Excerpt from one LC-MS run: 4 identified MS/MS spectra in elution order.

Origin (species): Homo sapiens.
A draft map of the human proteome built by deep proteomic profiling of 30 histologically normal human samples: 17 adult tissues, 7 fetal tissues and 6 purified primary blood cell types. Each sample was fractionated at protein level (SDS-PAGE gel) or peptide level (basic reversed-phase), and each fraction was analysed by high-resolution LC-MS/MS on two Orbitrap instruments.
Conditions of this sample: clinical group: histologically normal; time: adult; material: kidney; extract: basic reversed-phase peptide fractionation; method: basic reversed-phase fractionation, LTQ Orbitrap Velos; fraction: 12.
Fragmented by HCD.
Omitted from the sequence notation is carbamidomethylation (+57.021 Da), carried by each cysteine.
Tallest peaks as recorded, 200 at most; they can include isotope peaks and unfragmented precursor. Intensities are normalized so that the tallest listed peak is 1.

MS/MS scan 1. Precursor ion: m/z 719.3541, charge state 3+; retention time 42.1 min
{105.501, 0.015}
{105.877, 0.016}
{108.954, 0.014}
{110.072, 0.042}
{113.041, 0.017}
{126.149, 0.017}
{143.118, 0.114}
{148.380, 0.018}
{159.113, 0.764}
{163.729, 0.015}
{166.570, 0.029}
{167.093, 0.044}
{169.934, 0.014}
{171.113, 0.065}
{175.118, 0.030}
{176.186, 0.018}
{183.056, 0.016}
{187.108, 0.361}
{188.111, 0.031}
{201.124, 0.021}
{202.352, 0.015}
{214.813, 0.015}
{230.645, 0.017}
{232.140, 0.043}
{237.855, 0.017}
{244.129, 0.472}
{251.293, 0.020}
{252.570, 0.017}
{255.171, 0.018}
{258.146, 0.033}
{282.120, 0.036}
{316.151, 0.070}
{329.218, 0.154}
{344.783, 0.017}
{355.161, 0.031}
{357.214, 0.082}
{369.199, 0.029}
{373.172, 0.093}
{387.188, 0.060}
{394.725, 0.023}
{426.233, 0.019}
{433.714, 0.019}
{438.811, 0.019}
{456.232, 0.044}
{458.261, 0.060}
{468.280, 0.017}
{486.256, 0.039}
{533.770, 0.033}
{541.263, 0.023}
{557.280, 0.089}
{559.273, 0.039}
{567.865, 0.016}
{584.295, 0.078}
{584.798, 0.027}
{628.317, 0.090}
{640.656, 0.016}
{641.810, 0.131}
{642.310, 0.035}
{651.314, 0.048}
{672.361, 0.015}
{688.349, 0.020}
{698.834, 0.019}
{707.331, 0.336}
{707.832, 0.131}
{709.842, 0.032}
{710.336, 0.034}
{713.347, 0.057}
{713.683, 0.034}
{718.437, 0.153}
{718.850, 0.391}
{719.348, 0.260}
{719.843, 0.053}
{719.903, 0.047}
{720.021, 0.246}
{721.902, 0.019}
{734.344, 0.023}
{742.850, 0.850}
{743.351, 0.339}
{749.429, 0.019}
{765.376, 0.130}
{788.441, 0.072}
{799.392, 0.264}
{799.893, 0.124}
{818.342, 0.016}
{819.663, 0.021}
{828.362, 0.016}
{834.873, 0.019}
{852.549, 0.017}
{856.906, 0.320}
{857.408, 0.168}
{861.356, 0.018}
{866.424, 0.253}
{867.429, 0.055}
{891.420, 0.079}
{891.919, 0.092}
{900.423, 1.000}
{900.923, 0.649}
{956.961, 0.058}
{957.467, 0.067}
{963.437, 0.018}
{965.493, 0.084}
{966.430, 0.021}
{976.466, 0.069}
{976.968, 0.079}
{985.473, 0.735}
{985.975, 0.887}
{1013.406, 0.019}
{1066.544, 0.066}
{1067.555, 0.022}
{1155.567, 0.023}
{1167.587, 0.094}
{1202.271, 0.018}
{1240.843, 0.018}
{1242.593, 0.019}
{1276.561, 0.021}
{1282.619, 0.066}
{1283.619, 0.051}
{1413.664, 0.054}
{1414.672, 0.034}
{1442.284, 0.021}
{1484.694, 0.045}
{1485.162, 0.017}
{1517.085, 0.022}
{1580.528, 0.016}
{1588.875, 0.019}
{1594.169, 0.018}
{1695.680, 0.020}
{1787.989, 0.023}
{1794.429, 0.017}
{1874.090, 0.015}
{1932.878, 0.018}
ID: SVGLSDIAMDTTVTHATSHGR
Posterior probability: 0.99
Modified residues: none
Calculated monoisotopic mass: 2155.0328 Da
From protein: Basement membrane-specific heparan sulfate proteoglycan core protein (HSPG2, P98160)
Location: 704-724
Marked peaks:
  110.072 imm. H
  143.118 GL-CO internal
  159.113 a2
  171.113 GL internal
  175.118 y1
  187.108 b2
  188.111 b2+i
  201.124 LS internal
  232.140 y2
  244.129 b3
  258.146 GLS internal
  282.120 SHG internal
  316.151 LSD internal
  329.218 a4
  357.214 b4
  369.199 y3
  373.172 GLSD internal
  387.188 SDIA internal
  426.233 b5-H2O
  433.714 y8^2
  456.232 y4
  533.770 y10^2
  541.263 b6-H2O
  557.280 y5
  559.273 b6
  584.295 y11^2
  584.798 y11^2+i
  628.317 y6
  641.810 y12^2
  642.310 y12^2+i
  672.361 b7
  707.331 y13^2
  707.832 y13^2+i
  713.347 p-H2O^3
  713.683 p-H2O^3+i
  719.348 p^3
  742.850 y14^2
  743.351 y14^2+i
  765.376 y7
  799.392 y15^2
  799.893 y15^2+i
  856.906 y16^2
  857.408 y16^2+i
  866.424 y8
  867.429 y8+i
  891.420 y17-H2O^2
  891.919 y17-H2O^2+i
  900.423 y17^2
  900.923 y17^2+i
  956.961 y18^2
  957.467 y18^2+i
  965.493 y9
  976.466 y19-H2O^2
  976.968 y19-H2O^2+i
  985.473 y19^2
  985.975 y19^2+i
  1066.544 y10
  1067.555 y10+i
  1167.587 y11
  1282.619 y12
  1283.619 y12+i
  1413.664 y13
  1414.672 y13+i
  1484.694 y14

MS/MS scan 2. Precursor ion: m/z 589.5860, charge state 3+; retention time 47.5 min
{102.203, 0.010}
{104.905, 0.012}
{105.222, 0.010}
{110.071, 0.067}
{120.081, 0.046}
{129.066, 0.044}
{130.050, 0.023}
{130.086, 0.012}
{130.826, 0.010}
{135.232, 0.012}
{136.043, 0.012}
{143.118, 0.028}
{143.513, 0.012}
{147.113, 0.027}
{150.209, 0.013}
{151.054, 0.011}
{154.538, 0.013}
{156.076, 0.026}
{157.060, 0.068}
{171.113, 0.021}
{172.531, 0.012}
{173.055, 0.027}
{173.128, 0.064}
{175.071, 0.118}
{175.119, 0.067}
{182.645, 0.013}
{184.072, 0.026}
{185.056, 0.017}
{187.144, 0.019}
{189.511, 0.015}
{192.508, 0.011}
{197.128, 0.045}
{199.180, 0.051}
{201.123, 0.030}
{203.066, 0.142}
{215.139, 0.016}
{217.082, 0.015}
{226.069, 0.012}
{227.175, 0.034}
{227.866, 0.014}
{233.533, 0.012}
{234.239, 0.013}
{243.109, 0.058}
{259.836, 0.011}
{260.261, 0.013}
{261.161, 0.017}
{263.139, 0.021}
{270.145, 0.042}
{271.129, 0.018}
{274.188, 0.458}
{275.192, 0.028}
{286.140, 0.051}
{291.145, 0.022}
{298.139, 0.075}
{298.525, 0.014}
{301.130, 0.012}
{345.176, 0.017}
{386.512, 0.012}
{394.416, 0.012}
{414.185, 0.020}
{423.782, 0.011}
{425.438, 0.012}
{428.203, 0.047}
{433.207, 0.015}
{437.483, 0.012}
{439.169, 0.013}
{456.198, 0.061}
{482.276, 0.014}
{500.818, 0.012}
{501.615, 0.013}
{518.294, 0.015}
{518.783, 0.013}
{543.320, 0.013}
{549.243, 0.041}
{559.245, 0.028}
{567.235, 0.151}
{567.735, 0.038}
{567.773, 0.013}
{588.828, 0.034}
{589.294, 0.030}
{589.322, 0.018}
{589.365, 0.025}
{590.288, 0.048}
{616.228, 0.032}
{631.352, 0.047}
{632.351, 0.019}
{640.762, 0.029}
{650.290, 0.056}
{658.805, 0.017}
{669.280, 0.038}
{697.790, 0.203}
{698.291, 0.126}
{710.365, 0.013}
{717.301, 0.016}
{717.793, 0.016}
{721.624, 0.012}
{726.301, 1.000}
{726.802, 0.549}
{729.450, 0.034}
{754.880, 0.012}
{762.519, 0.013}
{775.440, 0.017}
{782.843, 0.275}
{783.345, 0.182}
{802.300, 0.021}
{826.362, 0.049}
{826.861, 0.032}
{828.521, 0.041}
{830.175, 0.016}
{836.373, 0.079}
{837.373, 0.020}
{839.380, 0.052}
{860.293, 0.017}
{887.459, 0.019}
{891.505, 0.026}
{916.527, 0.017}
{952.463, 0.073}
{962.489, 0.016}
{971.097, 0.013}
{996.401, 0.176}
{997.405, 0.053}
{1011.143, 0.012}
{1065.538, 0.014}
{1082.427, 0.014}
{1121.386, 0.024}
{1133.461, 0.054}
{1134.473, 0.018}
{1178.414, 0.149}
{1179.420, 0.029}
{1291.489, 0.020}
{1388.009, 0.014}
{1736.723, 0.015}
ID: N[+0.9840]SLGGGFHCWTCDVR
Posterior probability: 0.99
Modified residues: deamidation on N1
Calculated monoisotopic mass: 1765.7301 Da
From protein: Glycine amidinotransferase, mitochondrial (GATM, P50440)
Location: 399-413
Marked peaks:
  110.071 imm. H
  120.081 imm. F
  143.118 LG-CO internal
  171.113 LG internal
  173.128 SL-CO internal
  175.071 a2
  175.119 y1
  185.056 b2-H2O
  201.123 SL internal
  203.066 b2
  274.188 y2
  275.192 y2+i
  298.139 b3-H2O
  549.243 y4
  567.235 y8^2
  567.735 y8^2+i
  640.762 y9^2
  650.290 y5
  669.280 y10^2
  697.790 y11^2
  698.291 y11^2+i
  717.301 y12-H2O^2
  717.793 y12-NH3^2
  726.301 y12^2
  726.802 y12^2+i
  782.843 y13^2
  783.345 y13^2+i
  826.362 y14^2
  826.861 y14^2+i
  836.373 y6
  837.373 y6+i
  996.401 y7
  997.405 y7+i
  1133.461 y8
  1134.473 y8+i

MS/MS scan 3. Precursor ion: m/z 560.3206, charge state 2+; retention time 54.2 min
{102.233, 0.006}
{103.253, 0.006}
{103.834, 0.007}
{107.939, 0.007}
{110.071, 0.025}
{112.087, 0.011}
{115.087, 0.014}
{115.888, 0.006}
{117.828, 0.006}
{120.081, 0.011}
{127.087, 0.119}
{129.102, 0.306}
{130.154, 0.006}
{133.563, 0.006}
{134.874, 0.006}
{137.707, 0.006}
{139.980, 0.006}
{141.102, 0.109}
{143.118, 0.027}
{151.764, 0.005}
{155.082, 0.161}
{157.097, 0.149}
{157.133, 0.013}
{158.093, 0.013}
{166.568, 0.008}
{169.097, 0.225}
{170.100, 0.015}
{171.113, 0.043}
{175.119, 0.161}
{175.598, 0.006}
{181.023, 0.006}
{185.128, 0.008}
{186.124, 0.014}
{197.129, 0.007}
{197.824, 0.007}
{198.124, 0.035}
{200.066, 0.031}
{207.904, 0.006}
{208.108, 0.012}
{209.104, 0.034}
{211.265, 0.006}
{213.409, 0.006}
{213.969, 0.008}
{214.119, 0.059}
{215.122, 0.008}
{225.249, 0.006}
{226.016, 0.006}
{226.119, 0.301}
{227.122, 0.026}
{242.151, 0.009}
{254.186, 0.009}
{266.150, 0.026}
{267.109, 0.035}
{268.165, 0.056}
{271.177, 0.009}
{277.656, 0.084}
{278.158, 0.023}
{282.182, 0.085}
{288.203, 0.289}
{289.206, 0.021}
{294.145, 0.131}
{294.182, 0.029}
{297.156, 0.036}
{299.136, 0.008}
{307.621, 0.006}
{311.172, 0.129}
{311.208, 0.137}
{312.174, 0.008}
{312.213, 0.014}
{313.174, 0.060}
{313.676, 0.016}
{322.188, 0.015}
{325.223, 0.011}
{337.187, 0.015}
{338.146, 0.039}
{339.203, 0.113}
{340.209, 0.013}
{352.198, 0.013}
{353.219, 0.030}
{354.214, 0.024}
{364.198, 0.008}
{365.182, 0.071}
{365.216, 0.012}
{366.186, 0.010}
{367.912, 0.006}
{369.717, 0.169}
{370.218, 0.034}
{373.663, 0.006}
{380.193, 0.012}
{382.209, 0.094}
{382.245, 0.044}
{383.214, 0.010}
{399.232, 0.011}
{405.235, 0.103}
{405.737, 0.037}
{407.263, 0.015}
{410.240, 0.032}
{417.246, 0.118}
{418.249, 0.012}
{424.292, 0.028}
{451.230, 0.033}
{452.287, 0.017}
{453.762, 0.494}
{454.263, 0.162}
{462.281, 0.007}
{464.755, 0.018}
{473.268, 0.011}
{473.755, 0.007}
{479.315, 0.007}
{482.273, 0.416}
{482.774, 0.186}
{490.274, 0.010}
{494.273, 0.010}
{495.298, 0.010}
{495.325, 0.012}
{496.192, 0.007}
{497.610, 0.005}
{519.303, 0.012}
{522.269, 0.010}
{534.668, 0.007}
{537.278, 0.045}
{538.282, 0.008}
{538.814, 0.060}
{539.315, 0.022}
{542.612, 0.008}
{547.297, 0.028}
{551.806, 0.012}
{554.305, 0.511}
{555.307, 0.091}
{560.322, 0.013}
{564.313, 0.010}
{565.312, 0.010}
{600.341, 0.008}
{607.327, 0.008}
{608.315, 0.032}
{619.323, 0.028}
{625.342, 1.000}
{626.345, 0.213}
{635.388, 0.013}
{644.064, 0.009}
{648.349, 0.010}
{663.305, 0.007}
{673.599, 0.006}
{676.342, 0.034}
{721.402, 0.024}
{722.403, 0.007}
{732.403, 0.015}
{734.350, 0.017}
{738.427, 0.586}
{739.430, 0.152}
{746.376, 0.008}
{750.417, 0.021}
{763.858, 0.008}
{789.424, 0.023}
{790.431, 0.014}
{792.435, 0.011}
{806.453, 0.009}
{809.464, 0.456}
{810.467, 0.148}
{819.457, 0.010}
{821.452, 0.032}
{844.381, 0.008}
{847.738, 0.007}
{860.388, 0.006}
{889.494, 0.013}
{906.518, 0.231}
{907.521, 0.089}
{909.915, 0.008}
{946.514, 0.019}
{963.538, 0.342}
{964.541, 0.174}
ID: [+43.0058]-LGPALAHELR
Posterior probability: 0.99
Modified residues: carbamylation on the N-terminus
Calculated monoisotopic mass: 1118.6196 Da
From protein: Methanethiol oxidase (SELENBP1, Q13228)
Location: 451-460
Marked peaks:
  110.071 imm. H
  112.087 imm. R-NH3
  127.087 GP-CO internal
  129.102 a1
  141.102 PA-CO internal
  155.082 GP internal
  157.097 b1
  157.133 AL-CO internal
  158.093 y1-NH3
  169.097 PA internal
  170.100 PA internal+i
  175.119 y1
  185.128 AL internal
  186.124 a2
  209.104 AH internal
  214.119 b2
  215.122 b2+i
  226.119 GPA internal
  227.122 GPA internal+i
  267.109 HE internal
  271.177 y2-NH3
  282.182 PAL internal
  288.203 y2
  289.206 y2+i
  311.172 b3
  312.174 b3+i
  313.174 y5^2
  313.676 y5^2+i
  322.188 LAH internal
  338.146 AHE internal
  339.203 GPAL internal
  340.209 GPAL internal+i
  352.198 b7^2
  353.219 PALA internal
  354.214 a4
  364.198 b4-H2O
  369.717 y6^2
  370.218 y6^2+i
  380.193 HEL internal
  382.209 b4
  383.214 b4+i
  399.232 y3-H2O
  405.235 y7^2
  405.737 y7^2+i
  417.246 y3
  418.249 y3+i
  451.230 LAHE internal
  453.762 y8^2
  454.263 y8^2+i
  473.755 y9-NH3^2
  482.273 y9^2
  482.774 y9^2+i
  490.274 PALAH internal
  495.298 b5
  537.278 y4-NH3
  538.282 y4-NH3+i
  551.806 p-NH3^2
  554.305 y4
  555.307 y4+i
  607.327 y5-H2O
  608.315 y5-NH3
  619.323 PALAHE internal
  625.342 y5
  626.345 y5+i
  721.402 y6-NH3
  722.403 y6-NH3+i
  738.427 y6
  739.430 y6+i
  792.435 y7-NH3
  809.464 y7
  810.467 y7+i
  889.494 y8-NH3
  906.518 y8
  907.521 y8+i
  946.514 y9-NH3
  963.538 y9
  964.541 y9+i

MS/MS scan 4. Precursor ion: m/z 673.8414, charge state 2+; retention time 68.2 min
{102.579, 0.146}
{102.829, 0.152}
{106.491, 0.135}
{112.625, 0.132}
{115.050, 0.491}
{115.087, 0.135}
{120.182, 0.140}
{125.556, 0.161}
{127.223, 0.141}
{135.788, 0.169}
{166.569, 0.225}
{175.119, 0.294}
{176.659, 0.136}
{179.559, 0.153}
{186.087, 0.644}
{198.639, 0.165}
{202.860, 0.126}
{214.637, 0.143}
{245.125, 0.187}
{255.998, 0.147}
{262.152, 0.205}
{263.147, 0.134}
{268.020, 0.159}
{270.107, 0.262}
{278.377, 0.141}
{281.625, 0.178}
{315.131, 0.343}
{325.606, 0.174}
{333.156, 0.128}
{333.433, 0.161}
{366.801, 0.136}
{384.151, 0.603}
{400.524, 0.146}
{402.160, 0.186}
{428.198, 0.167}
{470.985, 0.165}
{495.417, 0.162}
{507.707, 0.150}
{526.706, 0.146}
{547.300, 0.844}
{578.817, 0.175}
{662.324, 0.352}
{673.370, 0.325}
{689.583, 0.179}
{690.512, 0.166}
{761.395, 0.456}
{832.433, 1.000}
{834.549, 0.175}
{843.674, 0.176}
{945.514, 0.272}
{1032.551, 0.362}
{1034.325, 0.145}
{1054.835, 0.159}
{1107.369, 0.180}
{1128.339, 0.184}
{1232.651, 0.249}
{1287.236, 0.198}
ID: [+43.0058]-AAESLAVDWVSR
Posterior probability: 0.99
Modified residues: carbamylation on the N-terminus
Calculated monoisotopic mass: 1345.6626 Da
From protein: Low-density lipoprotein receptor-related protein 2 (LRP2, P98164)
Location: 3271-3282
Marked peaks:
  115.050 b1
  175.119 y1
  186.087 b2
  245.125 y2-NH3
  262.152 y2
  315.131 b3
  384.151 b4-H2O
  402.160 b4
  547.300 y4
  662.324 y5
  761.395 y6
  832.433 y7
  945.514 y8
  1032.551 y9